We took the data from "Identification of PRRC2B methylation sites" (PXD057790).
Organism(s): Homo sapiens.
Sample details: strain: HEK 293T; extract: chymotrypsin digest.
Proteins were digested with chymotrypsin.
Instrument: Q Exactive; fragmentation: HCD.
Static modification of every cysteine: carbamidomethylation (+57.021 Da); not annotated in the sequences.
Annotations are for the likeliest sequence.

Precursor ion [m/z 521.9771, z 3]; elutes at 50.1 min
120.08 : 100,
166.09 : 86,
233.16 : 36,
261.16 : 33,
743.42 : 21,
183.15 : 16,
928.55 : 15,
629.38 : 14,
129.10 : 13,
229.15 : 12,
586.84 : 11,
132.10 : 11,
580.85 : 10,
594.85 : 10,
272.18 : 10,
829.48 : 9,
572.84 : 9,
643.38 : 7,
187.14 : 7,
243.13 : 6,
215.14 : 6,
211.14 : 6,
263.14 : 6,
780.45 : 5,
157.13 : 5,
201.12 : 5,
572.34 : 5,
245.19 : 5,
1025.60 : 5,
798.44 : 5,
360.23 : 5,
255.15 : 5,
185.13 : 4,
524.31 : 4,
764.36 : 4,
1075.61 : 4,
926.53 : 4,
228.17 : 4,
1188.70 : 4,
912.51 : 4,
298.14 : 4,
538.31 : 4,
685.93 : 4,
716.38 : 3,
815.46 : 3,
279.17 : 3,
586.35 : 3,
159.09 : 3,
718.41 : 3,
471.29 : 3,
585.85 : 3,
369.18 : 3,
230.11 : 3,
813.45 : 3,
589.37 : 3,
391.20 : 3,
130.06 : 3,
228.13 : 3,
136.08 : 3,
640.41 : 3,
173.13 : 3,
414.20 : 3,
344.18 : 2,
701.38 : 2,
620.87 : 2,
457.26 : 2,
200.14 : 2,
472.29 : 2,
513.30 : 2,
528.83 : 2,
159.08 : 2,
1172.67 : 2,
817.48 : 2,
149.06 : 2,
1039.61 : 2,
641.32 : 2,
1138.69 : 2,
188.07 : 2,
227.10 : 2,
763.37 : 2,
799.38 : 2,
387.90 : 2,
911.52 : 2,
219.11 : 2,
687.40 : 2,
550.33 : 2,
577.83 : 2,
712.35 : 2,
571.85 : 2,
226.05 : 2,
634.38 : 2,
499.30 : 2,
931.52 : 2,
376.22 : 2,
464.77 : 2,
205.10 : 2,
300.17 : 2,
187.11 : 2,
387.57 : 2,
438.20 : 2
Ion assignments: 166.09 (y1), 279.17 (y2), 376.22 (y3), 261.16 (b2), 360.23 (b3), 589.37 (b5), 718.41 (b6), 1075.61 (b10), 538.31 (b10^2), 1188.70 (b11), 594.85 (b11^2), 643.38 (b12^2), 471.29 (b4-17), 572.34 (b5-17), 701.38 (b6-17), 829.48 (b7-17), 585.85 (b11-18^2), 634.38 (b12-18^2), 233.16 (a2), 157.13 (int AL-28), 159.08 (int SA), 183.15 (int LP-28), 185.13 (int AL), 211.14 (int LP), 228.17 (int VK), 230.11 (int SAA), 120.08 (F immonium), 586.35 (b11-18^2 iso1)
Possible peptides: {"LFVKTEKSAALPIF": 0.99}
PTMs: none
Chemical formula: C76H122N16O19
Calculated monoisotopic mass: 1562.9072 Da
Share of listed intensity explained: 55%
Bond coverage: 8 of 13
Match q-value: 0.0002
From protein: Ribosomal L1 domain-containing protein 1 (RSL1D1, O76021)
Organism: Homo sapiens
Measured neutral mass: 1562.909 Da
Stretches of unproven order: L1-F2, K4-T5, K7-A10